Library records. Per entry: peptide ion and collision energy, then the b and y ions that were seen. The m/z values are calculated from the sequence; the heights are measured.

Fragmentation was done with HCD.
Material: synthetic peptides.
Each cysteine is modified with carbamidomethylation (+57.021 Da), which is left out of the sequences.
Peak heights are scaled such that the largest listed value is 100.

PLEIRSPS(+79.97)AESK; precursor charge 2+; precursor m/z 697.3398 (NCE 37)
147.1128	41 <y1>;
211.1441	39 <b2>;
234.1448	100 <y2>;
340.1867	33 <b3>;
363.1874	14 <y3>;
434.2245	13 <y4>;
453.2708	6 <b4>;
609.3719	16 <b5>;
696.4039	5 <b6>;
1160.5348	6 <b10>

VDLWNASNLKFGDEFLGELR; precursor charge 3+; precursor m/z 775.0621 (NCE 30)
175.1190	22 <y1>;
215.1026	40 <b2>;
288.2030	24 <y2>;
328.1867	33 <b3>;
417.2456	13 <y3>;
474.2671	84 <y4>;
514.2660	31 <b4>;
587.3511	50 <y5>;
655.8406	13 <y11++>;
699.3461	20 <b6>;
734.4196	56 <y6>;
769.4041	33 <y13++>;
812.9201	14 <y14++>;
848.4387	30 <y15++>;
863.4622	41 <y7>;
905.4601	43 <y16++>;
978.4891	18 <y8>;
998.4998	54 <y17++>;
1035.5105	100 <y9>;
1112.5553	16 <y19++>;
1182.5790	93 <y10>

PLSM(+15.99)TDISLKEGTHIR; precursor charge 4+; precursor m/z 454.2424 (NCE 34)
175.1190	28 <y1>;
195.1152	3 <y5+++>;
211.1441	16 <b2>;
213.1346	8 <y3++>;
263.6584	3 <y4++>;
288.2030	18 <y2>;
292.1692	5 <y5++>;
298.1761	16 <b3>;
318.5224	2 <y8+++>;
347.5331	9 <y9+++>;
356.6905	3 <y6++>;
385.2278	6 <y10+++>;
420.7379	54 <y7++>;
425.2619	18 <y3>;
445.2115	15 <b4>;
477.2800	15 <y8++>;
520.7960	64 <y9++>;
526.3096	10 <y4>;
535.2751	2 <y14+++>;
546.2592	4 <b5>;
551.7943	1 <b10++>;
577.3380	23 <y10++>;
583.3311	66 <y5>;
634.8515	14 <y11++>;
661.2861	39 <b6>;
685.3754	24 <y12++>;
695.3502	8 <b13++>;
712.3737	100 <y6>;
758.8931	2 <y13++>;
802.4091	6 <y14++>;
840.4686	41 <y7>;
953.5527	8 <y8>;
1040.5847	11 <y9>

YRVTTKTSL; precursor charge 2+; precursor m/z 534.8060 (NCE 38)
132.1019	22 <y1>;
219.1339	56 <y2>;
320.1717	21 <b2>;
375.2189	4 <b6++>;
419.2401	7 <b3>;
425.7427	56 <b7++>;
448.2766	4 <y4>;
469.2587	20 <b8++>;
520.2878	16 <b4>;
549.3243	6 <y5>;
621.3355	44 <b5>;
650.3719	2 <y6>;
749.4404	100 <y7>;
850.4781	7 <b7>;
937.5101	2 <b8>

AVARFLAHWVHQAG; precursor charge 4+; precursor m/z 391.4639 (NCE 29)
147.0764	42 <y2>;
171.1128	55 <b2>;
275.1350	20 <y3>;
412.1939	24 <y4>;
417.7039	15 <y7++>;
433.7534	24 <b8++>;
464.9143	100 <y12+++>;
472.9264	25 <b12+++>;
497.9371	43 <y13+++>;
511.2623	21 <y5>;
526.7931	23 <b9++>;
576.3273	18 <b10++>;
658.4035	76 <b6>;
697.3416	37 <y6>;
729.4406	14 <b7>;
866.4995	11 <b8>

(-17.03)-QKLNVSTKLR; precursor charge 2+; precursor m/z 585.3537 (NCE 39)
175.1190	42 <y1>;
240.1343	48 <b2>;
288.2030	10 <y2>;
302.6925	2 <y5++>;
352.2267	2 <y6++>;
353.2183	33 <b3>;
409.2481	3 <y7++>;
416.2980	9 <y3>;
465.7902	4 <y8++>;
467.2613	13 <b4>;
517.3456	26 <y4>;
529.8376	1 <y9++>;
566.3297	5 <b5>;
604.3777	100 <y5>;
653.3617	1 <b6>;
703.4461	42 <y6>;
817.4890	51 <y7>;
930.5731	21 <y8>

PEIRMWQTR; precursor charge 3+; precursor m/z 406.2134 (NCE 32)
175.1190	20 <y1>;
227.1026	6 <b2>;
248.6475	4 <b4++>;
276.1666	7 <y2>;
404.2252	10 <y3>;
439.2267	7 <y6++>;
495.7687	77 <y7++>;
560.2900	100 <y8++>;
590.3045	12 <y4>;
721.3450	13 <y5>

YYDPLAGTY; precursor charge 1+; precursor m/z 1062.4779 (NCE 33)
182.0812	10 <y1>;
283.1288	13 <y2>;
327.1339	21 <b2>;
340.1503	6 <y3>;
411.1874	8 <y4>;
442.1609	100 <b3>;
524.2715	5 <y5>;
539.2136	31 <b4>;
621.3243	90 <y6>;
652.2977	31 <b5>;
723.3348	53 <b6>;
780.3563	19 <b7>;
881.4039	19 <b8>

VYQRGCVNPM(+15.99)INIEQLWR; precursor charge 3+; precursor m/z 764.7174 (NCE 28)
175.1190	6 <y1>;
263.1390	2 <b2>;
361.1983	11 <y2>;
432.2133	1 <b7++>;
474.2823	7 <y3>;
489.2347	14 <b8++>;
537.7611	15 <b9++>;
547.2987	2 <b4>;
602.3409	10 <y4>;
611.2788	20 <b10++>;
658.3450	81 <y10++>;
667.8209	6 <b11++>;
724.8423	7 <b12++>;
731.3835	36 <y5>;
764.9007	26 <y12++>;
781.3843	5 <b13++>;
844.4676	22 <y6>;
863.4193	13 <b7>;
958.5105	53 <y7>;
977.4622	100 <b8>;
1015.5066	4 <y16++>;
1071.5946	33 <y8>;
1221.5503	6 <b10>;
1315.6827	9 <y10>

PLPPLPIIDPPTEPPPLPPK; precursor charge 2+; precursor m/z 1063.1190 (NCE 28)
211.1441	3 <b2>;
308.1969	11 <b3>;
341.2183	10 <y3>;
405.2496	2 <b4>;
518.3337	8 <b5>;
728.4705	1 <b7>;
745.4607	12 <y7>;
804.4558	2 <y15++>;
841.5546	2 <b8>;
956.5815	8 <b9>;
958.0506	100 <y18++>;
1169.6565	22 <y11>;
1284.6835	3 <y12>;
1380.7773	2 <b13>;
1574.8828	1 <b15>;
1607.9043	3 <y15>

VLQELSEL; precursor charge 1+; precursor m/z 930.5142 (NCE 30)
132.1019	3 <y1>;
213.1598	33 <b2>;
261.1445	7 <y2>;
341.2183	80 <b3>;
348.1765	11 <y3>;
461.2606	6 <y4>;
470.2609	100 <b4>;
583.3450	16 <b5>;
670.3770	12 <b6>;
718.3618	7 <y6>;
799.4196	8 <b7>

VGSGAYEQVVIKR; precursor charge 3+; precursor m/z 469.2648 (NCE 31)
157.0972	50 <b2>;
175.1190	45 <y1>;
208.6526	1 <y3++>;
244.1292	6 <b3>;
258.1868	7 <y4++>;
303.2139	34 <y2>;
307.7210	3 <y5++>;
371.7503	9 <y6++>;
372.1878	3 <b5>;
416.2980	62 <y3>;
436.2716	19 <y7++>;
515.3664	100 <y4>;
517.8033	68 <y8++>;
535.2511	3 <b6>;
553.3218	27 <y9++>;
581.8326	46 <y10++>;
614.4348	68 <y5>;
616.3377	5 <b12++>;
625.3486	42 <y11++>;
653.8593	86 <y12++>;
664.2937	2 <b7>;
742.4934	73 <y6>;
792.3522	5 <b8>;
871.5359	69 <y7>;
891.4207	2 <b9>;
1034.5994	41 <y8>;
1105.6365	4 <y9>;
1162.6578	4 <y10>

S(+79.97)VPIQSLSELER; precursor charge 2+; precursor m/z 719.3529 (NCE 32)
175.1190	7 <y1>;
267.0740	2 <b2>;
304.1616	3 <y2>;
417.2456	6 <y3>;
477.2109	2 <b4>;
481.2511	4 <y8++>;
537.7931	3 <y9++>;
546.2882	5 <y4>;
586.3195	96 <y10++>;
633.3203	32 <y5>;
746.4043	16 <y6>;
833.4363	71 <y7>;
961.4949	100 <y8>;
1074.5790	31 <y9>;
1171.6317	31 <y10>

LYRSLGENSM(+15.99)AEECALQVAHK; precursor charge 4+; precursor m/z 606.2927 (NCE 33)
147.1128	45 <y1>;
277.1547	4 <b2>;
284.1717	57 <y2>;
348.2136	7 <y6++>;
355.2088	72 <y3>;
410.2216	6 <b7++>;
419.2082	5 <y11+++>;
433.2558	13 <b3>;
454.2773	77 <y4>;
463.7475	12 <y8++>;
467.2431	6 <b8++>;
510.7591	26 <b9++>;
520.2878	22 <b4>;
528.2687	22 <y9++>;
582.3358	94 <y5>;
584.2768	16 <b10++>;
592.7900	18 <y10++>;
619.7953	7 <b11++>;
628.3086	68 <y11++>;
633.3719	32 <b5>;
684.3167	5 <b12++>;
690.3933	46 <b6>;
695.4199	71 <y6>;
701.8263	13 <y12++>;
745.3423	23 <y13++>;
748.8380	5 <b13++>;
766.4570	54 <y7>;
770.3598	16 <y20+++>;
802.3638	15 <y14++>;
819.4359	100 <b7>;
926.4877	45 <y8>;
933.4789	54 <b8>;
1020.5109	6 <b9>;
1055.5303	30 <y9>;
1184.5729	11 <y10>;
1255.6100	15 <y11>